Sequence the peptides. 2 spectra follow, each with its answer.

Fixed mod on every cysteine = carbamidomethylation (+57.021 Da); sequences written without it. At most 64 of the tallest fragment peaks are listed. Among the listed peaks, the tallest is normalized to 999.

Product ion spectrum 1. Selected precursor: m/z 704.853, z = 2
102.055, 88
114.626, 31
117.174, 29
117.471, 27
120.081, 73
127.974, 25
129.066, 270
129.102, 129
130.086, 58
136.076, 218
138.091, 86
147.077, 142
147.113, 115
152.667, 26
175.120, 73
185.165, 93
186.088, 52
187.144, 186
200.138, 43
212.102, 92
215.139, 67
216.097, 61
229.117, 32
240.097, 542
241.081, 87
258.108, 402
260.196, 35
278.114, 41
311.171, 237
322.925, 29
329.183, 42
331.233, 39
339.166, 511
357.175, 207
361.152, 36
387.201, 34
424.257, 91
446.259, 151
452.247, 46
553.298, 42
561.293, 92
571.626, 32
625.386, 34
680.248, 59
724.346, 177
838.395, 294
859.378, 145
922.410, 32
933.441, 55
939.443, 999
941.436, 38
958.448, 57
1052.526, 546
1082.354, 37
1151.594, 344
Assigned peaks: 147.113 = y1 | 260.196 = y2 | 331.233 = y3 | 446.259 = y4 | 561.293 = y5 | 724.346 = y6 | 838.395 = y7 | 939.443 = y8 | 1052.526 = y9 | 1151.594 = y10 | 258.108 = b2 | 357.175 = b3 | 129.102 = y1-H2O | 130.086 = y1-NH3 | 922.410 = y8-NH3 | 240.097 = b2-H2O | 241.081 = b2-NH3 | 339.166 = b3-H2O | 452.247 = b4-H2O | 553.298 = b5-H2O | 102.055 = a1 | 329.183 = a3 | 187.144 = int IT-CO | 215.139 = int IT | 216.097 = int TN | 278.114 = int NY | 136.076 = immonium Y
Best candidate: EQVITNYDDALK - 99%
Theoretical neutral mass: 1407.6882 Da
Intensity explained: 74%
Taxon: Flavobacterium johnsoniae
Precursor neutral mass: 1407.691 Da

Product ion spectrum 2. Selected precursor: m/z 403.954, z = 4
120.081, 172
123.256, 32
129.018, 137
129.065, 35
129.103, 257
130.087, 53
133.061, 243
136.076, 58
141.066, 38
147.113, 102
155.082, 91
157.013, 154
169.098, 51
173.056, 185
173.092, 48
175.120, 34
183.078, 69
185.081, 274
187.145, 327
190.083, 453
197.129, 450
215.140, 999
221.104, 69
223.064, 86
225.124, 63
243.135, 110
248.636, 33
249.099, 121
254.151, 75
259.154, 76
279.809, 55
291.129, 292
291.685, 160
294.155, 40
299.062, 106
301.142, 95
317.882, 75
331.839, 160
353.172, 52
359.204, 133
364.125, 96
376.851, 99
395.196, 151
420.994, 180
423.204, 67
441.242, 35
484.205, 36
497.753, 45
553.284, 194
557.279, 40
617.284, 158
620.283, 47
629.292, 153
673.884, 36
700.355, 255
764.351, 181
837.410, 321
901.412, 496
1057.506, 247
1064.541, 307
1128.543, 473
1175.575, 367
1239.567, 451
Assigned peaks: 175.120 = y1 | 423.204 = y3 | 617.284 = y5 | 764.351 = y6 | 901.412 = y7 | 301.142 = y7 3+ | 1057.506 = y9 | 353.172 = y9 3+ | 1128.543 = y10 | 376.851 = y10 3+ | 629.292 = y11 2+ | 243.135 = b2 | 359.204 = y3-CH4SO | 553.284 = y5-CH4SO | 700.355 = y6-CH4SO | 837.410 = y7-CH4SO | 1064.541 = y10-CH4SO | 1239.567 = y11-H2O | 620.283 = y11-H2O 2+ | 225.124 = b2-H2O | 215.140 = a2 | 294.155 = int GVH | 120.081 = immonium F
Best candidate: ELLEAGVHFGHM(ox)TR - 99%
Theoretical neutral mass: 1611.7828 Da
Intensity explained: 49%
Taxon: Flavobacterium johnsoniae
Precursor neutral mass: 1611.787 Da

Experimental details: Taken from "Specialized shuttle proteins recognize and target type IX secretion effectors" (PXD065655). The analysed material came from Flavobacterium johnsoniae. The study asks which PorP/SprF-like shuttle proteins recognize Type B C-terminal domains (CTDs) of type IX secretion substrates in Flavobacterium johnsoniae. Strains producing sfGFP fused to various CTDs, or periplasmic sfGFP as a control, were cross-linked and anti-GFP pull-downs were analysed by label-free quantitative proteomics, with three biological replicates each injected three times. The sample was digested using trypsin. Recorded on Q Exactive Plus. Charge deconvolution was applied to those fragments whose charge was readable.